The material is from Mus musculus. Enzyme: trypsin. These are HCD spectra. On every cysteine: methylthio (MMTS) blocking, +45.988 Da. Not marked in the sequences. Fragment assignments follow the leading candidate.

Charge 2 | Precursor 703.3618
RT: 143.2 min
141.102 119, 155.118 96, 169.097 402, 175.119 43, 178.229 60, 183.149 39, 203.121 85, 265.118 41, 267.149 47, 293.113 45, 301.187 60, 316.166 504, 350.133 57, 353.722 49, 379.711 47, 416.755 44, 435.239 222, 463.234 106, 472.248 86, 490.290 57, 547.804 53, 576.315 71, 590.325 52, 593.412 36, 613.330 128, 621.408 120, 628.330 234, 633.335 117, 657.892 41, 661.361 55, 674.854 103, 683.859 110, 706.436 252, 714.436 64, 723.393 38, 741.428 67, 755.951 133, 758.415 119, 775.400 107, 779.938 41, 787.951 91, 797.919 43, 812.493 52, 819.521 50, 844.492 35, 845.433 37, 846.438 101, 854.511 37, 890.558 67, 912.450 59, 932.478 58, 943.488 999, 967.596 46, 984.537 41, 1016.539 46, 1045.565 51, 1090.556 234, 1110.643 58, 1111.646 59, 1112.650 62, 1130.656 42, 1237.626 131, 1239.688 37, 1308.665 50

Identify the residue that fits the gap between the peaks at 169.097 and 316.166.
The distance between the peaks is 147.069, which fits the residue mass of phenylalanine (F), 147.068.

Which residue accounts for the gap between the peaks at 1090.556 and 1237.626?
The residue mass of phenylalanine (F) is 147.068, which matches the gap of 147.070.

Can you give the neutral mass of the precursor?
Result 1404.709 Da; calc: (m/z − 1.00728) × 2.

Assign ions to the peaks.
y3 (301.19), y6 (628.33), y7 (775.40), y8 (846.44), y9 (943.49), y9^2 (472.25), y10 (1090.56), y11 (1237.63), y12 (1308.67), b2 (169.10), b3 (316.17), b4 (463.23), a2 (141.10), a4 (435.24)

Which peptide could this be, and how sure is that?
PAFFPAFPTEGPK
Match probability: 99%

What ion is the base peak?
The annotation at m/z 943.488 is y9, which stands for the last 9 residues (PAFPTEGPK), charge 1+.

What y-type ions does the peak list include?
y3, y6, y7, y8, y9, y10, y11 and y12.

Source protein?
Nuclear receptor corepressor 2 (Ncor2, Q9WU42), residues 1035 to 1047.